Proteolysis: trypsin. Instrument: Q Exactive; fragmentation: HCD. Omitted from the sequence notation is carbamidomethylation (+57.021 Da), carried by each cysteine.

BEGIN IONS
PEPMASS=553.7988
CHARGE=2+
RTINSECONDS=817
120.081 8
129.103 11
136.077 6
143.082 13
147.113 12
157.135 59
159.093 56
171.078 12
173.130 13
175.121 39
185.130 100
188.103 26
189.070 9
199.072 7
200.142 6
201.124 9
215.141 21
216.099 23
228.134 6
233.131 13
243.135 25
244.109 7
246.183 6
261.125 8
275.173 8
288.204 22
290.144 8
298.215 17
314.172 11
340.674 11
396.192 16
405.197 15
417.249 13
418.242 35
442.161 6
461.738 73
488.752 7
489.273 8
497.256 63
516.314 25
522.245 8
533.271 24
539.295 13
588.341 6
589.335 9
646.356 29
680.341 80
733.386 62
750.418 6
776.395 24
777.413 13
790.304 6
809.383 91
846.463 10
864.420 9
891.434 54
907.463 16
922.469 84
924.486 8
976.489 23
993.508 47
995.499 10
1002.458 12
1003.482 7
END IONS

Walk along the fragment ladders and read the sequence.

The precursor sits at m/z 553.7988 with charge 2+, so the neutral mass is 1105.583 Da.

y ions: C-terminus first, starting mass water plus a proton (19.018):
y1 175.121: +156.103 = R
y2 290.144: +115.023 = D
y3 418.242: +128.098 = K
y4 533.271: +115.029 = D
y5 680.341: +147.070 = F
y6 809.383: +129.042 = E
y7 922.469: +113.086 = L/I
y8 993.508: +71.039 = A
Delta mass, final y ion to intact peptide (MH+): 113.08 = L/I

b ions: N-terminus first, starting mass one proton (1.007):
b2 185.130: +184.123 = perhaps A + L/I (order unknown)
b3 298.215: +113.085 = L/I

The peptide in the match is IALEFDKDR, at 1105.577 Da by calculation. Note that the steps do not separate L from I.

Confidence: near certain
Labelled peaks:
| m/z | ion |
|---|---|
| 185.130 | b2 |
| 809.383 | y6 |
| 922.469 | y7 |
| 680.341 | y5 |
| 461.738 | y7++ |
| 497.256 | y8++ |
| 157.135 | a2 |
| 993.508 | y8 |
| 175.121 | y1 |
| 418.242 | y3 |
| 243.135 | internal-LE |
| 533.271 | y4 |
| 976.489 | y8-NH3 |
| 215.141 | internal-LE-CO |
| 298.215 | b3 |
| 396.192 | y6-H2O++ |
| 405.197 | y6++ |
| 314.172 | internal-ALE |
| 340.674 | y5++ |
| 120.081 | Imm-F |
| 290.144 | y2 |